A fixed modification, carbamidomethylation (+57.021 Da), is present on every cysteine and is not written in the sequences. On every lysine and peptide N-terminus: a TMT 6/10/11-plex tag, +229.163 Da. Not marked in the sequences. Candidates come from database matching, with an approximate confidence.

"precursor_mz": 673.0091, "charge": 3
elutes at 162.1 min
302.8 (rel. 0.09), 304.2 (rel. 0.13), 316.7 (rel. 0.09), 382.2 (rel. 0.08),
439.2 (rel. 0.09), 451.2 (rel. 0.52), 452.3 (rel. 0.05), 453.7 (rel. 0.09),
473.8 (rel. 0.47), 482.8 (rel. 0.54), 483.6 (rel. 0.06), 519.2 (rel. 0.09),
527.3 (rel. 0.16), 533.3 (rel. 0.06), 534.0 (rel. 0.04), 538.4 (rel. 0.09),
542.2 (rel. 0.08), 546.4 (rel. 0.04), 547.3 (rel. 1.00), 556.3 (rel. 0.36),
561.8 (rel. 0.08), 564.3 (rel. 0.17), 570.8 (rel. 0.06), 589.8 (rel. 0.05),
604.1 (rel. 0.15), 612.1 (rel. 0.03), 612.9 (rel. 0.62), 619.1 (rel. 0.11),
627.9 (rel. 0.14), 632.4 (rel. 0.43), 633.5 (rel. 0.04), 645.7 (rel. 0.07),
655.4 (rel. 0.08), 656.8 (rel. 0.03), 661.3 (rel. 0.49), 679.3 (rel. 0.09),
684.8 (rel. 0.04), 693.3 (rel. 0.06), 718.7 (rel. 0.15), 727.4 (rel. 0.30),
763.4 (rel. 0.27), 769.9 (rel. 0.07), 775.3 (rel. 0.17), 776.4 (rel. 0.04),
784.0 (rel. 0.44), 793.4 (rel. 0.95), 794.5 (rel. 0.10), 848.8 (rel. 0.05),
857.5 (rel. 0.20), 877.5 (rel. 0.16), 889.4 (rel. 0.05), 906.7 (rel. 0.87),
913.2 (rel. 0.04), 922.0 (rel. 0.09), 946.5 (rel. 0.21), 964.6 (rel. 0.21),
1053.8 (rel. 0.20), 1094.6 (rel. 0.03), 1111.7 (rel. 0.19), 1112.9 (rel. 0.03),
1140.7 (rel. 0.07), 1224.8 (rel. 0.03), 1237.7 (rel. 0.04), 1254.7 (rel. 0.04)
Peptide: AM(+15.99)AIMNSFINDIFER (0.99)
Elemental formula: C86[13C]4H142N21[15N]O26S2; Calculated mass: 2016.0012 Da; Backbone bonds with an ion: 12 of 14; Organism: Paratrimastix pyriformis
Marked peaks: 304.2 [y2]; 451.2 [y3]; 564.3 [y4]; 679.3 [y5]; 793.4 [y6]; 906.7 [y7]; 453.7 [y7(2+)]; 1053.8 [y8]; 527.3 [y8(2+)]; 1140.7 [y9]; 570.8 [y9(2+)]; 1254.7 [y10]; 627.9 [y10(2+)]; 693.3 [y11(2+)]; 519.2 [b3]; 632.4 [b4]; 763.4 [b5]; 877.5 [b6]; 964.6 [b7]; 482.8 [b7(2+)]; 1111.7 [b8]; 556.3 [b8(2+)]; 1224.8 [b9]; 612.9 [b9(2+)]; 727.4 [b11(2+)]; 784.0 [b12(2+)]; 857.5 [b13(2+)]; 922.0 [b14(2+)]; 546.4 [y4-H2O]; 561.8 [y9-H2O(2+)]; 1237.7 [y10-NH3]; 619.1 [y10-H2O(2+)]; 946.5 [b7-H2O]; 473.8 [b7-H2O(2+)]; 1094.6 [b8-NH3]; 604.1 [b9-H2O(2+)]; 913.2 [b14-H2O(2+)]; 547.3 [b8-H2O(2+) or y4-NH3]; 452.3 [y3 M+1]; 633.5 [b4 M+1]; 794.5 [y6 M+1]

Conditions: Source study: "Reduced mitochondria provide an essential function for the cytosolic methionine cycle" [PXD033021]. Species: Paratrimastix pyriformis. The sample: material: cells; tmt channels: differential centrifugation subcellular fractions (LOPIT). Digested with trypsin. Data were collected with CID fragmentation on Orbitrap Fusion. Expect fragment mass errors of up to 0.5 m/z.